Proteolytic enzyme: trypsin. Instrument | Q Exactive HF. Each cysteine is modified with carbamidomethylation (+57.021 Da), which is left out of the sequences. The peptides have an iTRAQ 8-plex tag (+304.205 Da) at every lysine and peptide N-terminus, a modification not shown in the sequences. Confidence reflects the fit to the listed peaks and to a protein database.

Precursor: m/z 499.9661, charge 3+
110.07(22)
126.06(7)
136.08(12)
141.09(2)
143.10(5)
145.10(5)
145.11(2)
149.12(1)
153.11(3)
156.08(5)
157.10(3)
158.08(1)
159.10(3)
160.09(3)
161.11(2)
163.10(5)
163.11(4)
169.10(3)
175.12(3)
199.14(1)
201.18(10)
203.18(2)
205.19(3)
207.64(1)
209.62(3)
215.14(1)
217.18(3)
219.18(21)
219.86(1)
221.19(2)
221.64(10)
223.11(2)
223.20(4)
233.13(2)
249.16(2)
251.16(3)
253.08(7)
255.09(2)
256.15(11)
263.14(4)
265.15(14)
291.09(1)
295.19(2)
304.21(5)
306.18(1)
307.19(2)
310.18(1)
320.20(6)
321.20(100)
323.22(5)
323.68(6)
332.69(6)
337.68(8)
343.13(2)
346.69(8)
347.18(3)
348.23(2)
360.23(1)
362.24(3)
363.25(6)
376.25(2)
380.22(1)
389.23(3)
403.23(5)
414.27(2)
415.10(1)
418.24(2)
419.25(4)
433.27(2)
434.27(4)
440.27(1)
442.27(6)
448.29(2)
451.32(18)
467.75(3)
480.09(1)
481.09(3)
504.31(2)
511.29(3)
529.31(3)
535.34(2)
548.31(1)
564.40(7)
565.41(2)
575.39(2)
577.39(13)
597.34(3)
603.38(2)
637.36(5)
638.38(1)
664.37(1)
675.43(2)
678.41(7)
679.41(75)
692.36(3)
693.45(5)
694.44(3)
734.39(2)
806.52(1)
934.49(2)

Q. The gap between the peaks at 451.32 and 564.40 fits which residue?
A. That is a gap of 113.08, so it matches leucine or isoleucine (L/I) (residue mass 113.08).

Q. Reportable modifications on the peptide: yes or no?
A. The answer is no.

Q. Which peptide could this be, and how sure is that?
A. HSYIELK
P(correct): 98%

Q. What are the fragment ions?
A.
| m/z | ion |
|---|---|
| 110.07 | imm H |
| 136.08 | imm Y |
| 221.64 | b1²⁺ |
| 256.15 | b2-H2O²⁺ |
| 265.15 | b2²⁺ |
| 337.68 | b3-H2O²⁺ |
| 346.69 | b3²⁺ |
| 403.23 | b4²⁺ |
| 414.27 | a1 |
| 442.27 | b1 |
| 451.32 | y1 |
| 467.75 | b5²⁺ |
| 511.29 | b2-H2O |
| 564.40 | y2 |
| 664.37 | a3 |
| 675.43 | y3-H2O |
| 692.36 | b3 |
| 806.52 | y4 |
| 934.49 | b5 |

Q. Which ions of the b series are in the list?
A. b1, b2, b3, b4 and b5.

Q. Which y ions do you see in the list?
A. y1, y2 and y4.